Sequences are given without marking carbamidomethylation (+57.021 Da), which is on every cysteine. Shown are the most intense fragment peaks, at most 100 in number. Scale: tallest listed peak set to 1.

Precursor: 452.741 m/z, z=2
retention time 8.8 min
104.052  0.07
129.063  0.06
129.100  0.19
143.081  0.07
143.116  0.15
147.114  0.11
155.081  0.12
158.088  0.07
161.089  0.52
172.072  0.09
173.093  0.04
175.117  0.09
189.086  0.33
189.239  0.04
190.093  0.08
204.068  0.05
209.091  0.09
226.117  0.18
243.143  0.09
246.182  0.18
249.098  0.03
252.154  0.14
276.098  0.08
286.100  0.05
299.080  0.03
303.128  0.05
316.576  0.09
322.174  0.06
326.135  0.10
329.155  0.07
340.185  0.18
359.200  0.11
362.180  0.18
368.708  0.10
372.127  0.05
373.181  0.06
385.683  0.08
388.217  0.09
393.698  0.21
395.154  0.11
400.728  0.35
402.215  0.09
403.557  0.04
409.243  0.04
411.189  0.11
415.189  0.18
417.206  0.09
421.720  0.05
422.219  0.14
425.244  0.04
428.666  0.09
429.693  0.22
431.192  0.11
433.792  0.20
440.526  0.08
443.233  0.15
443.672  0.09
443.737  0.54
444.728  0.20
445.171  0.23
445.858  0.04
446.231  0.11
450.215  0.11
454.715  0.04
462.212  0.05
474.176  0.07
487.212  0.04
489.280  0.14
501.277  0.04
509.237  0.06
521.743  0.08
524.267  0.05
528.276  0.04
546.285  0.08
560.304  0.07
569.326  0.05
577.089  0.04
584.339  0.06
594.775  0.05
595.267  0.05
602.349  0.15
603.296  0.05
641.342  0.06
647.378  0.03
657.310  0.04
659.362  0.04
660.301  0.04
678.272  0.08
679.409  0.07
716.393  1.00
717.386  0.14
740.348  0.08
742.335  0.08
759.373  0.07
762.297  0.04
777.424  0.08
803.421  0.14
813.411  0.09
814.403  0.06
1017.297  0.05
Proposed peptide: TSNLENVK
Confidence: probable
Lower-ranked matches: none in contention
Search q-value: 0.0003
Species: Homo sapiens
Neutral mass: 903.467 Da
Residues whose order the peaks leave open: L4-N6
Ions assigned: y6 716.393; parent-H2O^2 443.737; a2 161.089; b2 189.086; y7-NH3^2 393.698; y1-H2O 129.100; y2 246.182; y5 602.349; y7 803.421; y1 147.114; y7^2 402.215; b7-H2O 740.348; y5-H2O 584.339; b3-NH3 286.100; b3 303.128

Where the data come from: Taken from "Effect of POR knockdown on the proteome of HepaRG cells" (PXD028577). Taxon: Homo sapiens. Experimental condition: strain: HepaRG; material: differentiated HepaRG cells; genotype: vector control. The protease here was trypsin. The experiment used 6550 iFunnel Q-TOF LC/MS as its mass spectrometer.